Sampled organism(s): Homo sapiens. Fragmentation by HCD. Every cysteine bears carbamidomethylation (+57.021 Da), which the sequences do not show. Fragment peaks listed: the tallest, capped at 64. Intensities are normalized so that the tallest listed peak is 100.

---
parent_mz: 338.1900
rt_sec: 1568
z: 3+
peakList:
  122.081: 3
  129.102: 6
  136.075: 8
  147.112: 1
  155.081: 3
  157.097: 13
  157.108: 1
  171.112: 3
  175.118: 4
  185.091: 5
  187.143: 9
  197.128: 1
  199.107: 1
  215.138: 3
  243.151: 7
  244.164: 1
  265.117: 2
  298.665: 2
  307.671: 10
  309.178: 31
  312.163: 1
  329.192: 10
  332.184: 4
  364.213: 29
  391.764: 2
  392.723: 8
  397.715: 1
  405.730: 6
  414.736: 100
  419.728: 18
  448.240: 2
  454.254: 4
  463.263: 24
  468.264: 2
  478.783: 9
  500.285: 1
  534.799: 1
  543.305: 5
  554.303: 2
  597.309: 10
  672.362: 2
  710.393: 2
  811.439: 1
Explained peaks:
175.12	y1 +R
329.19	y3 +PG
243.15	y4(2+) +R
307.67	y5(2+) +E
364.21	y6(2+) +L
414.74	y7(2+) +T
463.26	y8(2+) +P
309.18	y8(3+)
185.09	b2 +SP
157.11	y1-18
312.16	y3-17
468.26	y4-17
597.31	y5-17
298.67	y5-18(2+)
710.39	y6-17
811.44	y7-17
405.73	y7-18(2+)
454.25	y8-18(2+)
157.10	a2
332.18	parent-18(3+)
155.08	int. PG
171.11	int. PT-28
187.14	int. TL-28
197.13	int. TL-18
199.11	int. PT
215.14	int. TL
500.29	int. TLER
Putative peptide: SPTLERPGR
Posterior probability: 99%
Lower-ranked matches: -
Mods: none | Calculated mass: 1011.5461 Da | Share of listed intensity explained: 80% | Bond coverage: 7 of 8 | Protein's organism: Homo sapiens | Measured neutral mass: 1011.548 Da | Residues the ladder does not order: P7-G8